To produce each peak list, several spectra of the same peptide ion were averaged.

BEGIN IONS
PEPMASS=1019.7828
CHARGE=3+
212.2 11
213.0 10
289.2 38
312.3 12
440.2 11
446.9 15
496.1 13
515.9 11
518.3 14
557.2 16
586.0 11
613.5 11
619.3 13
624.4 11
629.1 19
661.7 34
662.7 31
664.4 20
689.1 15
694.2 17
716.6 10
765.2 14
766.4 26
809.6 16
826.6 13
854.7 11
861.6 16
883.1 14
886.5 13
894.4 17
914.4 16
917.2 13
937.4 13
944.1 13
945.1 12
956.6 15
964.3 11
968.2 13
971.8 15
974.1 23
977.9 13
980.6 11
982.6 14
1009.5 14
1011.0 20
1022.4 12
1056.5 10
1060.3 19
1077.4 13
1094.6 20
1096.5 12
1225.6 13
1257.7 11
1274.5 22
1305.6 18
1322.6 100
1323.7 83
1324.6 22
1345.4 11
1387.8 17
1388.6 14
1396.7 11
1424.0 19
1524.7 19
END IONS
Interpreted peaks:
- y_3 +GGR, 289.2
- y_5 +NN(+0.98), 518.3
- y_6 +T, 619.3
- y_7 +F, 766.4
- y_8 +Q, 894.4
- y_9 +D, 1009.5
- y_11 +TD, 1225.6
- y_11(2+), 613.5
- y_12 +P, 1322.6
- y_12(2+), 661.7
- y_14 +TT, 1524.7
- y_18(2+), 982.6
- y_20(2+) +NN, 1096.5
- b_7, 664.4
- b_8 +T, 765.2
- b_10 +TN, 980.6
- b_11 +N, 1094.6
- b_18(2+), 917.2
- y_12-17, 1305.6
- b_11-17, 1077.4
- b_13-18, 1274.5
- y_12 isotope, 1323.7
What it could be:
1) ATTDSGMTTNNPTLQTTPTDDQFTNN(+0.98)GGR (prob. 0.95)
Elemental formula: C122H193N37O53S; Monoisotopic mass: 3056.3265 Da; Taxon: Escherichia coli

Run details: Sample source (organism): Escherichia coli. Fragmentation mode: HCD. MS2 resolution: low (0.5 m/z tolerance).